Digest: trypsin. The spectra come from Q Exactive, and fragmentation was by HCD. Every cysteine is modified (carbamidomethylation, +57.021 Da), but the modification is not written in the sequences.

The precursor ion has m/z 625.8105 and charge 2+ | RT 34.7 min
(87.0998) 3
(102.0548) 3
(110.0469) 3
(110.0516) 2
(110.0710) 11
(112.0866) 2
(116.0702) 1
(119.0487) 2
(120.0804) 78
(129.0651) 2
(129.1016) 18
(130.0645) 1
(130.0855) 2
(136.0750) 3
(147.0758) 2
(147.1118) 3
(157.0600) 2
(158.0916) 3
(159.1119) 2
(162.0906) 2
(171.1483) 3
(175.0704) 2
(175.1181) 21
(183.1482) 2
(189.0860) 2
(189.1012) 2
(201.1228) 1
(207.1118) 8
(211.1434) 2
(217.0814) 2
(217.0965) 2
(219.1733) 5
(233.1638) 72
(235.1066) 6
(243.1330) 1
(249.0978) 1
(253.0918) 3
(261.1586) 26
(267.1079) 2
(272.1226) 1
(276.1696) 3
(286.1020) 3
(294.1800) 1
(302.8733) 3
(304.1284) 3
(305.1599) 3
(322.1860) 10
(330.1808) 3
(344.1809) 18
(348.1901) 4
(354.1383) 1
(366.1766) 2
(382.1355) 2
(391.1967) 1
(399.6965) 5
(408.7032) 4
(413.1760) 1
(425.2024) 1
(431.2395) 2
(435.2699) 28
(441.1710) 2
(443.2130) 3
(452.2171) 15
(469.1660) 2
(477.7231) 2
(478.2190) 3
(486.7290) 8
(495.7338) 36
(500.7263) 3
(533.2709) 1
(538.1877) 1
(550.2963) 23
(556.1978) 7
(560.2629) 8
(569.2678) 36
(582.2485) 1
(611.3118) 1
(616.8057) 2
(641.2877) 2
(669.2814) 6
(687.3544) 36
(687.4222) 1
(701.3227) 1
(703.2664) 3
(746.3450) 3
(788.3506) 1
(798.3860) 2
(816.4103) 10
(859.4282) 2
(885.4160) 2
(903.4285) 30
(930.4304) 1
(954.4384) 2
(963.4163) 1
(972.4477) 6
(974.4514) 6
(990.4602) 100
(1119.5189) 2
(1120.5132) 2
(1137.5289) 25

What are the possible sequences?
IFSSEHDIFR [99%]

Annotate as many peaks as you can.
  990.46 y8
  120.08 imm F
  233.16 a2
  687.35 y5
  495.73 y8^2
  569.27 y9^2
  903.43 y7
  435.27 y3
  261.16 b2
  1137.53 y9
  550.30 y4
  175.12 y1
  344.18 y5^2
  452.22 y7^2
  110.07 imm H
  322.19 y2
  486.73 y8-H2O^2
  560.26 y9-H2O^2
  207.11 int(FS-CO)
  235.11 int(FS)
  972.45 y8-H2O
  399.70 y6-H2O^2
  348.19 b3
  408.70 y6^2
  443.21 y7-H2O^2
  253.09 int(HD)
  330.18 b3-H2O
  102.05 imm E
  305.16 y2-NH3
  158.09 y1-NH3
  267.11 int(EH)
  1120.51 y9-H2O iso1
  217.10 int(FS-H2O)
  469.17 int(SEHD)
  1119.52 y9-H2O
  147.08 int(SS-CO)
  616.81 precursor-H2O^2
  112.09 imm R-NH3
  157.06 int(SS-H2O)
  798.39 y6-H2O
  366.18 int(HDI)
  175.07 int(SS)
  189.09 int(SE-CO)
  885.42 y7-H2O
  217.08 int(SE)
  441.17 int(SSEH)
  382.14 int(EHD)
  533.27 y4-NH3
  701.32 b6
  249.10 int(EH-H2O)
  354.14 int(SEH)

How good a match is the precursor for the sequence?
The m/z should be 625.8118 in theory, so the error is -2.1 ppm.